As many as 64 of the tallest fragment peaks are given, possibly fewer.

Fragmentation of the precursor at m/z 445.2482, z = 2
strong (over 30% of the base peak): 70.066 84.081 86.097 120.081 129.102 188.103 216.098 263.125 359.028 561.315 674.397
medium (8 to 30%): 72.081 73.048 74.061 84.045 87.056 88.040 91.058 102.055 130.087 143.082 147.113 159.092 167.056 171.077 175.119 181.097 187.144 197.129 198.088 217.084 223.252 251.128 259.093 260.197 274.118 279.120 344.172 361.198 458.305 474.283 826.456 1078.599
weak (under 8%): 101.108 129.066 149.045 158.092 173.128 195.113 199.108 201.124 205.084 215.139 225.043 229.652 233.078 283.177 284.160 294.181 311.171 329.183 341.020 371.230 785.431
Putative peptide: NTLSLWR (secure, 99%)
Formula: C40H64N12O11; Share of listed intensity explained: 34%; Bond coverage: 5 of 6; Cleavage: one end was not made by the enzyme; Residues the ladder does not order: N1-T2
Ions assigned:
imm(T): 74.06
imm(L/I): 86.10
a1: 87.06
y1-17: 158.09
imm(W): 159.09
y1: 175.12
a2: 188.10
b2-18: 198.09
b2: 216.10
b3-18: 311.17
b3: 329.18
y2-17: 344.17
y2: 361.20
y3: 474.28
y4: 561.32
y5: 674.40

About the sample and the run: The sample originates from Saccharomyces cerevisiae. Conditions of this sample: material: cell lysate; extract: GFP-Trap immunoprecipitate. Protein digestion was performed with trypsin. Tandem mass spectra were obtained on Q Exactive HF. Note that fragments of known charge are reported as if singly charged.